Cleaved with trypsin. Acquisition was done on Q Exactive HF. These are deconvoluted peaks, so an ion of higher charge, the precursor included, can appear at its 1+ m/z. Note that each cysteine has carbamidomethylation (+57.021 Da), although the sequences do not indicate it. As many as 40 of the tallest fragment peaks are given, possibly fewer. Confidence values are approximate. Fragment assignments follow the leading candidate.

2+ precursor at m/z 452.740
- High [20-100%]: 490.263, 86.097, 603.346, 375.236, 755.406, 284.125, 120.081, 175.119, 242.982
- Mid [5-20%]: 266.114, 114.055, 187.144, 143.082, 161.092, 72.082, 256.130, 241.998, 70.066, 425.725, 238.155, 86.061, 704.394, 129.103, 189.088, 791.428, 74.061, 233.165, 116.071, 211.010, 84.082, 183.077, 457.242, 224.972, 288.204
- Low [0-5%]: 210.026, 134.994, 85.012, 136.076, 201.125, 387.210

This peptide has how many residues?
It has 8 residues.

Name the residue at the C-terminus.
Arginine, i.e. R.

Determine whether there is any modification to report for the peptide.
Yes. Present: acetylation on the N-terminus.

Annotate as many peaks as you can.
{"y1 +R": 175.119, "y2 +L": 288.204, "y3 +S": 375.236, "y4 +D": 490.263, "y5 +I": 603.346, "y6 +T": 704.394, "y7 +S": 791.428, "b1 +(+42.01)-A": 114.055, "y7-H2O^2": 387.210, "b2-H2O": 183.077, "b3-H2O": 284.125, "a1": 86.061, "internal ST-CO": 161.092, "internal ST": 189.088, "internal SL": 201.125, "imm(T)": 74.061, "imm(L/I)": 86.097}

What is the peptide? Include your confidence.
1. (+42.01)-ASTIDSLR, very high

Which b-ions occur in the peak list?
b1.